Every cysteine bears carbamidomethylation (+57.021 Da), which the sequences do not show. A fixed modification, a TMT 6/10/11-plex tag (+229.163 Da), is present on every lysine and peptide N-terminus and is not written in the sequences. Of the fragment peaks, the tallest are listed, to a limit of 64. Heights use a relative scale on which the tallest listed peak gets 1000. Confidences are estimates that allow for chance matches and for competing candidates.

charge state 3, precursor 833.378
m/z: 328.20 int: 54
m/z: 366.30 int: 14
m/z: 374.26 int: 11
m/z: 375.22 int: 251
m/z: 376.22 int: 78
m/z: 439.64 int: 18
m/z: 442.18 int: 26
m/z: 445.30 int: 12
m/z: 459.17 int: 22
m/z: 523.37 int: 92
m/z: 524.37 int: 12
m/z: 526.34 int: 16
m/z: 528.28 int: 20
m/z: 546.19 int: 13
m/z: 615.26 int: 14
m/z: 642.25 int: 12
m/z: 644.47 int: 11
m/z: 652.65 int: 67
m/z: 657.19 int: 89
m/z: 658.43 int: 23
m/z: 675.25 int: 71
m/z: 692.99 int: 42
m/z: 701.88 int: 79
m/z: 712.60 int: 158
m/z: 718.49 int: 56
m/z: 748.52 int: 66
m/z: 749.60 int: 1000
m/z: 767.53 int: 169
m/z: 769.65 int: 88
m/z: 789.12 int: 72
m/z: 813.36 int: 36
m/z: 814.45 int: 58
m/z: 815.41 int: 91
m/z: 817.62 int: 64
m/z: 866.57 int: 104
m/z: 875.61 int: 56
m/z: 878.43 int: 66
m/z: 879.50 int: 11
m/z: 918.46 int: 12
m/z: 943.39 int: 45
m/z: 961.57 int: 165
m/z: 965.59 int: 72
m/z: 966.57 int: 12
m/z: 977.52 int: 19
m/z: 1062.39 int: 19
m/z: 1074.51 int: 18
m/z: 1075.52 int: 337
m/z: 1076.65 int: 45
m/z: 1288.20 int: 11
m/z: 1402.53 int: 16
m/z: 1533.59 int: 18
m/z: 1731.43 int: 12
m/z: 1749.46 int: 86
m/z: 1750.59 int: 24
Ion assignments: y4 at 749.60; b7 at 1075.52; y4 2+ at 375.22; b11 2+ at 767.53; b6 at 961.57; y10 2+ at 712.60; b13-H2O 2+ at 866.57; y2 at 523.37; y11 2+ at 769.65; b13 at 1749.46; b10 2+ at 701.88; y6 at 965.59; y5 at 878.43; b5 at 814.45; b11-H3PO4 2+ at 718.49; b7 isotope at 1076.65; b6-H2O at 943.39; b10-H2O 2+ at 692.99; b13 isotope at 1750.59; b7-H3PO4 at 977.52; b8-H3PO4 at 1074.51; b11 at 1533.59; b2 at 445.30; y2 isotope at 524.37; y6 isotope at 966.57; y5 isotope at 879.50
Proposed peptide: SQS[Phospho]TTFNPDDMSEPEFK [70%]; or SQST[Phospho]TFNPDDMSEPEFK [15%]; or S[Phospho]QSTTFNPDDMSEPEFK [10%]
Same sequence; the site is what is uncertain.
Protein match: Liprin-beta-1 (PPFIBP1, Q86W92)

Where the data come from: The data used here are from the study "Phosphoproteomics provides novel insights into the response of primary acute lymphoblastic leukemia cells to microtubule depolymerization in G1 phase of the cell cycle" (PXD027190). The sample was sourced from Homo sapiens. Experimental condition: strain: ALL-5 primary acute lymphoblastic leukemia cells; material: cells (G1 phase, elutriated); health: acute lymphoblastic leukemia; medium: Iscove's Modified Dulbecco's Medium with supplements; extract: phosphopeptide enriched (TiO2 and Fe-NTA). The proteins had been digested by trypsin. Run on Orbitrap Fusion Lumos. The fragment scans are low resolution (about ±0.5 m/z).